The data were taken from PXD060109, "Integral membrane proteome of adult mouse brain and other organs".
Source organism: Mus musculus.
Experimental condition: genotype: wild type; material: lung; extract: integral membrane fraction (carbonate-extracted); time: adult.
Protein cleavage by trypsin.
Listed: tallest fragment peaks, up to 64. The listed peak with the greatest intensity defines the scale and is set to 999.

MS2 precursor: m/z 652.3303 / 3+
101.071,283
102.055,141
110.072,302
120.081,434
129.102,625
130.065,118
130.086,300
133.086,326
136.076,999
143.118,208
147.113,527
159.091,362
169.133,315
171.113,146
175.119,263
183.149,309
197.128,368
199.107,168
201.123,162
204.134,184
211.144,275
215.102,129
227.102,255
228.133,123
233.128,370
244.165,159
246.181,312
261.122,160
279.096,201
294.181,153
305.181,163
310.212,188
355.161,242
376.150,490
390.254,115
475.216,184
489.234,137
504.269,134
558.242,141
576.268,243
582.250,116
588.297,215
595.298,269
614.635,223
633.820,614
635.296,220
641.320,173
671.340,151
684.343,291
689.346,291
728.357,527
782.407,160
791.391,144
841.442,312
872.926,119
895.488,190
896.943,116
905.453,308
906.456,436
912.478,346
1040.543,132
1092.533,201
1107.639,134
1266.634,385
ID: LPYDVTPEQALSHEEVK (near certain, 99%)
Modified residues: none | Theoretical neutral mass: 1953.9684 Da | Precursor error: +0.4 ppm | Matched intensity: 66% | Protein's organism: Mus musculus | Order taken from the database: P7-E8
Peak assignments: 147.113: y1, 246.181: y2, 504.269: y4, 641.320: y5, 728.357: y6, 841.442: y7, 912.478: y8, 1040.543: y9, 1266.634: y11, 633.820: y11++, 684.343: y12++, 791.391: y14++, 872.926: y15++, 614.635: y16+++, 211.144: b2, 489.234: b4, 588.297: b5, 689.346: b6, 129.102: y1-H2O, 130.086: y1-NH3, 671.340: b6-H2O, 183.149: a2, 171.113: internal-TP-CO, 199.107: internal-TP, 201.123: internal-VT, 215.102: internal-DV, 227.102: internal-PE, 233.128: internal-PY-CO, 261.122: internal-PY, 279.096: internal-YD, 355.161: internal-PEQ, 376.150: internal-PYD, 475.216: internal-PYDV, 576.268: internal-PYDVT, 101.071: imm. Q, 102.055: imm. E, 110.072: imm. H, 136.076: imm. Y